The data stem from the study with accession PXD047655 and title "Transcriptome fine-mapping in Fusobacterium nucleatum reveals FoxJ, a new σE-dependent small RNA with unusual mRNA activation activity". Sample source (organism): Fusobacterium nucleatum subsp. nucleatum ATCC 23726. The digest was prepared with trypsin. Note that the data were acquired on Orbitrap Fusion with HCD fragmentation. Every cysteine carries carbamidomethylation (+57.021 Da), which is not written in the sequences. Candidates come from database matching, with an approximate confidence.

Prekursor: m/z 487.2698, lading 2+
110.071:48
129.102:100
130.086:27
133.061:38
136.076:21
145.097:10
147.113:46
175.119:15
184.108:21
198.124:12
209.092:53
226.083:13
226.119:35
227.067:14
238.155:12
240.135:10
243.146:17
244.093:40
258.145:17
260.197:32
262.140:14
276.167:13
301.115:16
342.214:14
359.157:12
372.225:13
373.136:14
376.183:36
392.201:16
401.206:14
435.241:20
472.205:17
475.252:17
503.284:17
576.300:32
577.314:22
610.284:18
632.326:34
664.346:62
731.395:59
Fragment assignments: 129.102 -> y(1)-H2O | 731.395 -> y(6) | 147.113 -> y(1) | 226.119 -> b(2)-NH3 | 632.326 -> y(5) | 260.197 -> y(2) | 130.086 -> y(1)-NH3 | 243.146 -> b(2) | 503.284 -> y(4) | 472.205 -> internal VENE | 373.136 -> internal ENE | 342.214 -> b(3)
Candidate peptides:
  NKVENELK | 99%
Modifications: none | Chemical formula: C41H72N12O15 | Backbone bonds with an ion: 5 of 7 | Measured neutral mass: 972.525 Da | Stretches of unproven order: N1-K2, N5-E6
Likely co-fragmented peptide: DQGVTVNDK, 2+, precursor 488.24. Ions: 244.093 -> b(2) | 262.140 -> y(2) | 301.115 -> b(3) | 376.183 -> y(3) | 475.252 -> y(4) | 576.300 -> y(5)